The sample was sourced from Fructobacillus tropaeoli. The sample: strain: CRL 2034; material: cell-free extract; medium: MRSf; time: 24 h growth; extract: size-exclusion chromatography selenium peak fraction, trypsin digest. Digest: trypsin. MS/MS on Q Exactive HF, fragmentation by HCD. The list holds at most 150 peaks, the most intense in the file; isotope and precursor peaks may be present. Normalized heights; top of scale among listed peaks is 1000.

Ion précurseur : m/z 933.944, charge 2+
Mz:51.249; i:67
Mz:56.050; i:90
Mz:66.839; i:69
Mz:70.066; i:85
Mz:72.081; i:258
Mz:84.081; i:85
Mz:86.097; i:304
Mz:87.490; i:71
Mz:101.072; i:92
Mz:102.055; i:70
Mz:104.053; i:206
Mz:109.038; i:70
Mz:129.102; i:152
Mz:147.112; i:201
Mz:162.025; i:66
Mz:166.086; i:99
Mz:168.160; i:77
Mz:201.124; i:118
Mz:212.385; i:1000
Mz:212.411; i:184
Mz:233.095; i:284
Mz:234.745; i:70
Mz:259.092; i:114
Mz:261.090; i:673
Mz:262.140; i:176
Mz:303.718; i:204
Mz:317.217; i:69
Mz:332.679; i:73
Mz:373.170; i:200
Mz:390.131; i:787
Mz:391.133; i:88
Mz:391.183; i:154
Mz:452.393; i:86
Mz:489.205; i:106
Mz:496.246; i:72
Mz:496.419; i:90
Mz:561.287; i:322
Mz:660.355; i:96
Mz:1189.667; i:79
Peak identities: 147.112 = y1 +K, 262.140 = y2 +D, 391.183 = y3 +E, 561.287 = y5 +GI, 660.355 = y6 +V, 261.090 = b2 +ME, 390.131 = b3 +E, 489.205 = b4 +V, 129.102 = y1-H2O, 373.170 = y3-H2O, 233.095 = a2, 201.124 = int(SL), 259.092 = int(EE), 72.081 = imm(V), 84.081 = imm(K-NH3), 86.097 = imm(L/I), 101.072 = imm(Q), 102.055 = imm(E), 104.053 = imm(M), 391.133 = b3 iso1
Top candidate: MEEVQNEFSLVGIEDK (confidence 99%)
Formula: C80H127N19O30S
Theoretical neutral mass: 1865.8717 Da
Intensity explained: 63%
Bond coverage: 8 of 15
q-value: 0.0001
From protein: Dipeptide/oligopeptide/nickel ABC transporter permease (FTRO_0080160, A0A3F3H2W5)
Position in protein: 1-16
Protein's organism: Fructobacillus tropaeoli
Order taken from the database: M1-E2, Q5-L10, G12-I13